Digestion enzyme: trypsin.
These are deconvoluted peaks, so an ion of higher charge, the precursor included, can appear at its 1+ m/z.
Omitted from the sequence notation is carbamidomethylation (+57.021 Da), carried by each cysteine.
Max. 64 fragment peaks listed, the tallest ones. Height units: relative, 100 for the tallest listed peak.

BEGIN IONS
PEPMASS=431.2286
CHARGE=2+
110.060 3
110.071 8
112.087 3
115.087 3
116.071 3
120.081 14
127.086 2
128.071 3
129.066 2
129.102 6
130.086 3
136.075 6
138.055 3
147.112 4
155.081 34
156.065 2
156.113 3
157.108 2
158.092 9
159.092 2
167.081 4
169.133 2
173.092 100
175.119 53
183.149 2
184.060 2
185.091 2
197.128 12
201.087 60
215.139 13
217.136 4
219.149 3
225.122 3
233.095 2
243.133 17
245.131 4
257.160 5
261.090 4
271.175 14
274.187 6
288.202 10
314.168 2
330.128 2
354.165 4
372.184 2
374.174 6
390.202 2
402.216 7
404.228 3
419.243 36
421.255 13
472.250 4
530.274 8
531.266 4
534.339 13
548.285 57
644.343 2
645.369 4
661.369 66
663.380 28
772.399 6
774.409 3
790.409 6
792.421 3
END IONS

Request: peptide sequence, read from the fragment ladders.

Precursor at m/z 431.2286 and 2+, hence neutral mass 860.443 Da.

y series, C-terminal residue first, counted from water plus a proton (19.018):
y1 175.119: +156.101 = R
y2 288.202: +113.083 = L/I
y3 419.243: +131.041 = M
y4 548.285: +129.042 = E
y5 661.369: +113.084 = L/I
y6 790.409: +129.040 = E
Last y ion to whole peptide (MH+): 71.04 = A

b series | from N-terminus | start H+ (1.007):
b2 201.087: +200.080 = possibly A + E (order not shown)
b3 314.168: +113.081 = L/I

It matches AEIEMLR, which is 860.443 Da by calculation. These steps cannot tell L from I.

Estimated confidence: 99%
Peak assignments: 175.119 -> y1 | 288.202 -> y2 | 419.243 -> y3 | 548.285 -> y4 | 661.369 -> y5 | 790.409 -> y6 | 201.087 -> b2 | 314.168 -> b3 | 157.108 -> y1-H2O | 158.092 -> y1-NH3 | 271.175 -> y2-NH3 | 402.216 -> y3-NH3 | 530.274 -> y4-H2O | 644.343 -> y5-NH3 | 772.399 -> y6-H2O | 173.092 -> a2 | 215.139 -> int. EI-CO | 217.136 -> int. ML-CO | 225.122 -> int. EI-H2O | 233.095 -> int. EM-CO | 243.133 -> int. EI | 245.131 -> int. ML | 261.090 -> int. EM | 374.174 -> int. IEM | 112.087 -> imm R-NH3